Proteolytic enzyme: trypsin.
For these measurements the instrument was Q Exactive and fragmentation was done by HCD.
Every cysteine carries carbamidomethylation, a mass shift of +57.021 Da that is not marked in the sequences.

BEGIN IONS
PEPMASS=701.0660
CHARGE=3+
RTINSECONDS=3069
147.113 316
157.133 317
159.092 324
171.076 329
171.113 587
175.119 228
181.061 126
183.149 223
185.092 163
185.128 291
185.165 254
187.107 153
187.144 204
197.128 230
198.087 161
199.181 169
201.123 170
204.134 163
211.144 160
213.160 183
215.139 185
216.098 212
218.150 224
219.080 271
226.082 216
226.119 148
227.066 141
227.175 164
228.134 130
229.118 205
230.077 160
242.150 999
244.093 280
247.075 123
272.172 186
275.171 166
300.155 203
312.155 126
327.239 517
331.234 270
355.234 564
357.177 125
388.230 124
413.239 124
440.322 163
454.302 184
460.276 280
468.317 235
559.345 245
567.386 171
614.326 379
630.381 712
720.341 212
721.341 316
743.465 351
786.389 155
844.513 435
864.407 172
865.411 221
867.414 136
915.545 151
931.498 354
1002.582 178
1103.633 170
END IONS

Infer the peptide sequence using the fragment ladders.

The precursor ion (m/z 701.0660, charge 3+) has a neutral mass of 2100.176 Da.

y series, reading in from the C-terminus, initial value water plus a proton (19.018):
y1 147.113: +128.095 = K
y2 218.150: +71.037 = A
y3 331.234: +113.084 = L/I
y4 460.276: +129.042 = E
y5 559.345: +99.069 = V
y6 630.381: +71.036 = A
y7 743.465: +113.084 = L/I
y8 844.513: +101.048 = T
y9 915.545: +71.032 = A
y10 1002.582: +87.037 = S
y11 1103.633: +101.051 = T
Gap from the last y ion to MH+: 997.55 = a gap that this step does not resolve

In the b series, reading runs from the N-terminus and begins at a proton (1.007):
b2 171.113: +170.106 = a gap that could be A + V, or G + L/I
b3 242.150: +71.037 = A
b4 355.234: +113.084 = L/I
b5 468.317: +113.083 = L/I
b6 567.386: +99.069 = V

The complement of y 1103.633 lies 431.17 from b 567.386: a gap that this step does not resolve

That gives {170.106}ALLV{431.17}TSATLAVELAK; these steps do not settle the rest. Any L could be I.

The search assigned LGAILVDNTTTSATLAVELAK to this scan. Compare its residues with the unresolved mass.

Gap 170.106 -> LG (170.106)
Gap 431.17 -> DNTT (431.165)
The peptide's calculated mass is 2100.168 Da.

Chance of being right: 99%
Fragment annotation: 147.11 -> y1, 218.15 -> y2, 331.23 -> y3, 460.28 -> y4, 559.35 -> y5, 630.38 -> y6, 743.47 -> y7, 844.51 -> y8, 915.55 -> y9, 1002.58 -> y10, 1103.63 -> y11, 171.11 -> b2, 242.15 -> b3, 355.23 -> b4, 468.32 -> b5, 567.39 -> b6, 201.12 -> y2-NH3, 327.24 -> a4, 440.32 -> a5, 300.16 -> internal-AVE, 413.24 -> internal-LAVE